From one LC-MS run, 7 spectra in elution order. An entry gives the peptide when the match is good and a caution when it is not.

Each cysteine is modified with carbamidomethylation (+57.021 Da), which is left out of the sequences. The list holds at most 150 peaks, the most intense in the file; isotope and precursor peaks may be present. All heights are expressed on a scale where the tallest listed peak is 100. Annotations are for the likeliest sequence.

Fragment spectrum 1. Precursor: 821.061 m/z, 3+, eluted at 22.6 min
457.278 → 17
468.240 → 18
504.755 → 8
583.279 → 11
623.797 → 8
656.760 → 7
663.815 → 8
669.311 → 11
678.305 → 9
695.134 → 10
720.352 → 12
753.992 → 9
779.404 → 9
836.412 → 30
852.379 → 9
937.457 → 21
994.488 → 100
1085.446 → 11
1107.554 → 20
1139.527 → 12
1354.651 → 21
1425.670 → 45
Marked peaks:
468.240,y4
583.279,y5
669.311,y13-NH3^2
779.404,y7
836.412,y8
937.457,y9
994.488,y10
1107.554,b11
1354.651,y13
1425.670,y14
Best candidate: LADADGKEHVACSIGTGPVDSAYK
Certainty: 0.90
Calculated monoisotopic mass: 2460.1591 Da
Residues the ladder does not order: L1-V10, C12-I14, P18-V19, S21-K24

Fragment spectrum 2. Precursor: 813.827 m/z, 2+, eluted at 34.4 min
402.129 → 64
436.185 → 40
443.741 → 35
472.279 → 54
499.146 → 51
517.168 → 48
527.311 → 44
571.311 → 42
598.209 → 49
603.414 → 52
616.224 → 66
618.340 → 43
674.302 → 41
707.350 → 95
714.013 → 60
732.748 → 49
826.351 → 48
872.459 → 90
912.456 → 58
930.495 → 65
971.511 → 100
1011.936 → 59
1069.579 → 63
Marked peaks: nothing assigned
Best candidate: unidentified

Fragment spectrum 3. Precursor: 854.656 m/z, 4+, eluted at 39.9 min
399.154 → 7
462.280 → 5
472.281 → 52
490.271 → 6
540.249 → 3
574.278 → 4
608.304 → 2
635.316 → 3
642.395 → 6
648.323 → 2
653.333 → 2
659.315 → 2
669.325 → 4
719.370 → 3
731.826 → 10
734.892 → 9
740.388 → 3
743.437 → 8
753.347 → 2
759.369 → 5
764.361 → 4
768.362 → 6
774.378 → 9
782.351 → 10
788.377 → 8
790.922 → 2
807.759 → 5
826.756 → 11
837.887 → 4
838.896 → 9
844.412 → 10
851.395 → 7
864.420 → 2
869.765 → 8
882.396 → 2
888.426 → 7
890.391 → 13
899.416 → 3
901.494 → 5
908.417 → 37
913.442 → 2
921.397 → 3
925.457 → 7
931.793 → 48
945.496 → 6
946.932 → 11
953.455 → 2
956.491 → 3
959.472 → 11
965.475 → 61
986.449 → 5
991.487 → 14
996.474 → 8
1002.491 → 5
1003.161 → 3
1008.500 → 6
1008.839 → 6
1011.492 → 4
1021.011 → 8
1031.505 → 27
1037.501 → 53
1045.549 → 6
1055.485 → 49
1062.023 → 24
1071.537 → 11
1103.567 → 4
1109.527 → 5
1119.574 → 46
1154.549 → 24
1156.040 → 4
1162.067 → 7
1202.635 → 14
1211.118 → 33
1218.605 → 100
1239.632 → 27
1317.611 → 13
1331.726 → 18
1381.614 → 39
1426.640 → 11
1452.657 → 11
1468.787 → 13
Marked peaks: nothing assigned
Best candidate: unassigned
Some peaks fit a peptide that may have been co-isolated: ALAAYYFGSEEAM[Oxidation]IR, 2+, precursor 854.41. Ions: y5 635.316, b6 653.333, y6 764.361, y7 851.395, y8 908.417, y9 1055.485, y11 1381.614

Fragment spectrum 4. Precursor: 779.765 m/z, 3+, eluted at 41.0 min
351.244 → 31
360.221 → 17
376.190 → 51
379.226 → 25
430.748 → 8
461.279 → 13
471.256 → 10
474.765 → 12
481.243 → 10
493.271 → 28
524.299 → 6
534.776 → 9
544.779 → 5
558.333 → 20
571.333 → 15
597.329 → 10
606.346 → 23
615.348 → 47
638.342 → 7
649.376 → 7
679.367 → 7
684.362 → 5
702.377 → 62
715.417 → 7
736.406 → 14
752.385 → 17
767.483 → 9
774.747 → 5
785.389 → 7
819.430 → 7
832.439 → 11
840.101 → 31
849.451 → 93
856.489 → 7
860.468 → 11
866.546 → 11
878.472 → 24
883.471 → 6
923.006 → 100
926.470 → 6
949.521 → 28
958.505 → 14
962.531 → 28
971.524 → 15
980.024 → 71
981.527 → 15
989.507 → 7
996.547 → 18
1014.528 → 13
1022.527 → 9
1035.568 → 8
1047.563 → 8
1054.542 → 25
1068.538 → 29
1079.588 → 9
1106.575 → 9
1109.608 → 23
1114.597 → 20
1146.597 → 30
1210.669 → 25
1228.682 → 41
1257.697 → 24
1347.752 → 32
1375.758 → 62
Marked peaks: nothing assigned
Best candidate: no confident match

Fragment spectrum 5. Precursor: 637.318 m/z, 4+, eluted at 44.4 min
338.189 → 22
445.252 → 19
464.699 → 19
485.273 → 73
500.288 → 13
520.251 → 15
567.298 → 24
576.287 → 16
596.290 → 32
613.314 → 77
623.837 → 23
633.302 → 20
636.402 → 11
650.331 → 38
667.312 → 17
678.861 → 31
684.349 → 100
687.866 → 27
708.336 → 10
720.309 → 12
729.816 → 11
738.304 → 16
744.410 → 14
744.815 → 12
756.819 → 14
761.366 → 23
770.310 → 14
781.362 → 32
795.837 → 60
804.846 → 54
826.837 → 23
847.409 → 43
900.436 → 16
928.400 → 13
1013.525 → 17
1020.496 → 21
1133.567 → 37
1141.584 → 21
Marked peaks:
464.699,b8^2
520.251,b5
567.298,y10^2
623.837,y11^2
678.861,y12-H2O^2
687.866,y12^2
744.410,y13^2
781.362,b7
928.400,b8
1020.496,y9
Best candidate: AHPDVFNM[Oxidation]MLQILEDGRLTDSK
Certainty: 0.85
Calculated monoisotopic mass: 2545.2305 Da
Residues the ladder does not order: A1-V5, F6-N7, E14-K22

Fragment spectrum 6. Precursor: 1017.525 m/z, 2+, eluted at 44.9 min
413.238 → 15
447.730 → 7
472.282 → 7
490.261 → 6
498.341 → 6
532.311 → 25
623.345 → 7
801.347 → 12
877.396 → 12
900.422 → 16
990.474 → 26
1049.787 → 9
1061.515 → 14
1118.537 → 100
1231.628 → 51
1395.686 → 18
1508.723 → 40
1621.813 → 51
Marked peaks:
413.238,b4
532.311,y5
623.345,b6-NH3
877.396,y8
990.474,y9
1061.515,y10
1118.537,y11
1231.628,y12
1508.723,y14
1621.813,y15
Best candidate: ALEVLNYLGALDDDGNLTK
Certainty: 0.90
Calculated monoisotopic mass: 2033.0317 Da
Residues the ladder does not order: A1-V4, N6-Y7, G15-K19

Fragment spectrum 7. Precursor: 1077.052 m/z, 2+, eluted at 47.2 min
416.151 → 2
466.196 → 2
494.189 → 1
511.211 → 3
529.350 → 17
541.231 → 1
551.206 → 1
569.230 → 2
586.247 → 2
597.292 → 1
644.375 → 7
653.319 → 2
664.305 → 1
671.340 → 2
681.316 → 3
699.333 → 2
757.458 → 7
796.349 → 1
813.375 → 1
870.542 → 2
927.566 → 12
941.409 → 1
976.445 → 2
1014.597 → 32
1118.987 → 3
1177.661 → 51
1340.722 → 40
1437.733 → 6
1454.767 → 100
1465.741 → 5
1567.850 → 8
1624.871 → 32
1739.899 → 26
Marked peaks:
511.211,b5-H2O
529.350,y5
586.247,b6
644.375,y6
671.340,a7
681.316,b7-H2O
699.333,b7
757.458,y7
796.349,b8-NH3
813.375,b8
870.542,y8
927.566,y9
976.445,b9
1014.597,y10
1177.661,y11
1340.722,y12
1437.733,y13-NH3
1454.767,y13
1567.850,y14
1624.871,y15
1739.899,y16
Best candidate: GINEDGINYYSGLIDGLIAR
Certainty: 0.99
Calculated monoisotopic mass: 2152.0800 Da
Residues the ladder does not order: G1-E4, G16-R20

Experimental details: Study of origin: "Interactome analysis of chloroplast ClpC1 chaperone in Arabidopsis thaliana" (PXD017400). The sample comes from Arabidopsis thaliana. The sample: material: rosette leaf, StrepTactin affinity eluate. Digestion enzyme: trypsin. The spectra were recorded on Q Exactive.